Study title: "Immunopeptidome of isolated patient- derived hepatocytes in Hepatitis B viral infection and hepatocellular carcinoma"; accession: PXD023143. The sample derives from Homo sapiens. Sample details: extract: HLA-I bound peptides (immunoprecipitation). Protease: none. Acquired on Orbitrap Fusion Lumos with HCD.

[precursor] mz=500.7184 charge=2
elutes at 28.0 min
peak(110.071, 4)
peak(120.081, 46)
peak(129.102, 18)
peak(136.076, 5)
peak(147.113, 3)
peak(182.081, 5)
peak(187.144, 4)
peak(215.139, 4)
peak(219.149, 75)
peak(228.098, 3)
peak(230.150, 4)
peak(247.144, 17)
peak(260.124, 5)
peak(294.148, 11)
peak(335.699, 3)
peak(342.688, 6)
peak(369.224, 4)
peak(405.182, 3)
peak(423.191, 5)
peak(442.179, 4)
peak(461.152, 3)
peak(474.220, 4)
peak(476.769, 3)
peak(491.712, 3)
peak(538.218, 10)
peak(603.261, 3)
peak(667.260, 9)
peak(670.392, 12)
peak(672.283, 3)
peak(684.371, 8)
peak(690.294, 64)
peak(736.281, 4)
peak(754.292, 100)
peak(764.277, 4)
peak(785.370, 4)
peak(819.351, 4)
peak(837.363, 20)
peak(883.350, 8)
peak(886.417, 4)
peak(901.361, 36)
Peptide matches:
#1 VFSEDEM[Oxidation]K: 99%
Modified residues: oxidation on M7
Molecular formula: C42H65N9O17S
Theoretical neutral mass: 999.4219 Da
Precursor error: +0.3 ppm
Share of listed intensity explained: 84%
Backbone bonds with an ion: 7 of 7
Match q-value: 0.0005
Protein match: Carbamoyl-phosphate synthase [ammonia], mitochondrial (CPS1, P31327)
Measured neutral mass: 999.422 Da
Residues the ladder does not order: none
Assigned peaks: 120.081 -> F immonium; 129.102 -> y1-H2O; 147.113 -> y1; 219.149 -> a2; 230.150 -> y2-CH4SO; 247.144 -> b2; 294.148 -> y2; 405.182 -> y3-H2O; 423.191 -> y3; 442.179 -> y7-H2O^2+; 461.152 -> int SEDE; 474.220 -> y4-CH4SO; 491.712 -> precursor-H2O^2+; 538.218 -> y4; 603.261 -> y5-CH4SO; 667.260 -> y5; 690.294 -> y6-CH4SO; 736.281 -> y6-H2O; 754.292 -> y6; 837.363 -> y7-CH4SO; 883.350 -> y7-H2O; 901.361 -> y7